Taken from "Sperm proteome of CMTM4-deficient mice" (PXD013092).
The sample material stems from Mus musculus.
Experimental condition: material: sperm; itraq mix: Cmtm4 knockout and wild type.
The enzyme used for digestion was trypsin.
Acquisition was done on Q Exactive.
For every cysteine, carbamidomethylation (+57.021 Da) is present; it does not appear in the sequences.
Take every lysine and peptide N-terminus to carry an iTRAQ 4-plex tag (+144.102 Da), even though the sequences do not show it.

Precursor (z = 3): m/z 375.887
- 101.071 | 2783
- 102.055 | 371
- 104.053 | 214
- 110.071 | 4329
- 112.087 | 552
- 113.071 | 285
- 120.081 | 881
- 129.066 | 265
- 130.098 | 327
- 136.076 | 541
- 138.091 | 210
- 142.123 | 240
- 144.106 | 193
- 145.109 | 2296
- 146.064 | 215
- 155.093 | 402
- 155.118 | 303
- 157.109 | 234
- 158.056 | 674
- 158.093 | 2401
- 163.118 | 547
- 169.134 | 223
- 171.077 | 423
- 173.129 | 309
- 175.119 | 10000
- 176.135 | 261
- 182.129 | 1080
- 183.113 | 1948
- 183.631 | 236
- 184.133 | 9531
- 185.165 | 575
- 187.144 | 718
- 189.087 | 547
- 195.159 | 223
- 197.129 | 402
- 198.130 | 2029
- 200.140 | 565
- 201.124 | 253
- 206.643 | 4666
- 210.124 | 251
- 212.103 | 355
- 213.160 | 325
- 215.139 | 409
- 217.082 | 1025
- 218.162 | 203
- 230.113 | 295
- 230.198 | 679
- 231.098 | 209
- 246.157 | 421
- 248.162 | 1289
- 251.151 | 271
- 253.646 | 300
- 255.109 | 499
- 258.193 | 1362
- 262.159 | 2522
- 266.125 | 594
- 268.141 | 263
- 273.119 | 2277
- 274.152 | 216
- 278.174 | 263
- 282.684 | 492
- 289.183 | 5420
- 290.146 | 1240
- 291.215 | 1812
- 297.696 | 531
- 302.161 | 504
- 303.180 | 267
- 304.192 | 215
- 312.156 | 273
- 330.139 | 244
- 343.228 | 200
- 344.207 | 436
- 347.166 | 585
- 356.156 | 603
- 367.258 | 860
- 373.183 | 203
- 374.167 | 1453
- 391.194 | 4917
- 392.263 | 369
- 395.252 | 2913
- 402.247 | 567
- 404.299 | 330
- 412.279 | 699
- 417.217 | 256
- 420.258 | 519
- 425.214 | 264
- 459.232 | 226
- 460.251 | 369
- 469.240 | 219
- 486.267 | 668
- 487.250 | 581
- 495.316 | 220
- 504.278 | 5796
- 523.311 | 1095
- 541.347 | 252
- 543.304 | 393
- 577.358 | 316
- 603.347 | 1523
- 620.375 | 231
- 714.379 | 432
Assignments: y1 +R at 175.119, y2 +D at 290.146, y3 +T at 391.194, y4 +L at 504.278, y5 +V at 603.347, b1 +I at 258.193, b2 +H at 395.252, b2++ at 198.130, b3 +Q at 523.311, b3++ at 262.159, y1-H2O at 157.109, y1-NH3 at 158.093, y2-NH3 at 273.119, y3-H2O at 373.183, y3-NH3 at 374.167, y4-H2O at 486.267, y4-NH3 at 487.250, y6-NH3 at 714.379, b3-NH3++ at 253.646, b4-NH3++ at 303.180, a1 at 230.198, a2 at 367.258, a3 at 495.316, internal VL-CO at 185.165, internal LT-CO at 187.144, internal TD-CO at 189.087, internal LT-H2O at 197.129, internal VL at 213.160, internal LT at 215.139, internal TD at 217.082, internal HQ at 266.125, imm Q at 101.071, imm H at 110.071, imm R-NH3 at 112.087, whole tag at 145.109
Candidate peptides: {"IHQVLTDR": "near certain"}
Modified residues: only the fixed ones
Theoretical neutral mass: 1124.6424 Da
Matched intensity: 56%